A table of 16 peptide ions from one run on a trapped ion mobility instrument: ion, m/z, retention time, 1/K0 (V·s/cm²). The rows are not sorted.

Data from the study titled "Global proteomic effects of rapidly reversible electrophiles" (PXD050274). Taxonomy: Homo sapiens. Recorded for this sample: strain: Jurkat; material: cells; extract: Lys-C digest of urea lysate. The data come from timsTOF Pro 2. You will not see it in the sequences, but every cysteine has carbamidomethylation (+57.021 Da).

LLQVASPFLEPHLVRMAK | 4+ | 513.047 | 37.3 min | 0.801
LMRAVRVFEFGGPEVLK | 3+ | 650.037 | 35.3 min | 0.931
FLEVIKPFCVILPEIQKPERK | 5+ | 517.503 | 41.4 min | 0.816
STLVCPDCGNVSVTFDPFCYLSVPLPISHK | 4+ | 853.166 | 51.8 min | 1.054
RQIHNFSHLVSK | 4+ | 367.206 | 17.8 min | 0.739
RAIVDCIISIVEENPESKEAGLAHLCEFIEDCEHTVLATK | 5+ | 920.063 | 51.9 min | 1.095
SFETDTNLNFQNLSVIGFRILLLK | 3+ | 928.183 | 55.8 min | 1.117
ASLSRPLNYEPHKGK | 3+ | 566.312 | 18.2 min | 0.847
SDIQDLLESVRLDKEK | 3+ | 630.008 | 38.5 min | 0.871
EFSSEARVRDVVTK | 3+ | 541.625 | 22.1 min | 0.837
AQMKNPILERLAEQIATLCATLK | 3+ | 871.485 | 52.1 min | 1.007
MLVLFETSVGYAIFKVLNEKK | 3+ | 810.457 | 52.3 min | 0.961
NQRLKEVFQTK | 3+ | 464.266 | 19.6 min | 0.767
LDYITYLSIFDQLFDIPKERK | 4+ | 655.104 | 55.1 min | 0.882
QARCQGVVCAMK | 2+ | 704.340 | 17.9 min | 0.963
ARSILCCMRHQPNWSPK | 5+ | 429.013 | 24.2 min | 0.763